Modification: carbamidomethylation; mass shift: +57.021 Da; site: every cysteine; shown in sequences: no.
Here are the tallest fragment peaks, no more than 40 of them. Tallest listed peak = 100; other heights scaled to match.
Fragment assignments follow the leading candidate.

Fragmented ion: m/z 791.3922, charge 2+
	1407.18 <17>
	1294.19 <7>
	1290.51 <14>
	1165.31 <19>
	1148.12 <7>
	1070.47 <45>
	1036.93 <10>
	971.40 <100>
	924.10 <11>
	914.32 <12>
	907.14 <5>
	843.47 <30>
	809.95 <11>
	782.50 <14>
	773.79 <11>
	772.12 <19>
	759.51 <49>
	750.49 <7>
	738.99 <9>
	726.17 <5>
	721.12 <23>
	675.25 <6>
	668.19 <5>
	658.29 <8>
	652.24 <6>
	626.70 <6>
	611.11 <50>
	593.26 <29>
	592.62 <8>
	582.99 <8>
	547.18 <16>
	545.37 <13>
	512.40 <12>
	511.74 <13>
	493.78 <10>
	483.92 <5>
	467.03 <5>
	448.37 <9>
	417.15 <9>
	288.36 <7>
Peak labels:
| m/z | ion |
|---|---|
| 417.15 | y3 |
| 483.92 | a5 |
| 511.74 | b5 |
| 545.37 | y4 |
| 582.99 | a6 |
| 593.26 | b6-H2O |
| 611.11 | b6 |
| 658.29 | y5 |
| 668.19 | b7 |
| 721.12 | b8-H2O |
| 738.99 | b8 |
| 772.12 | y6 |
| 782.50 | p-H2O 2+ |
| 809.95 | b9 |
| 843.47 | y7 |
| 907.14 | b10-NH3 |
| 914.32 | y8 |
| 924.10 | b10 |
| 971.40 | y9 |
| 1070.47 | y10 |
| 1165.31 | b12 |
| 1290.51 | y12 |
| 1294.19 | b13 |
Matches:
#1 SGM(+15.99)GYVGAANLQELR: 0.99
Modified residues: oxidation on M3
Elemental formula: C66H108N20O23S
Precursor mass error: +5.2 ppm
Matched intensity: 71%
Order not fixed by the main ion series: S1-M3, G4-Y5, L14-R15

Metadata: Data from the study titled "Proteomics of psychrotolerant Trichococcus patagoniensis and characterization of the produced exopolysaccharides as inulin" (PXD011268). Species of origin: Trichococcus patagoniensis. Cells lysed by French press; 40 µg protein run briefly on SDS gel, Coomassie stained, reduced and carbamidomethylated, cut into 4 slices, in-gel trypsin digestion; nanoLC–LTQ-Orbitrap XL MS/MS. Conditions of this sample: strain: DSM 18806T; material: cells; treatment: growth at 0 °C; extract: French press lysate, in-gel tryptic digest; fraction: gel slice b. Enzyme: trypsin. Fragmentation = CID. Fragment tolerance: 0.5 m/z.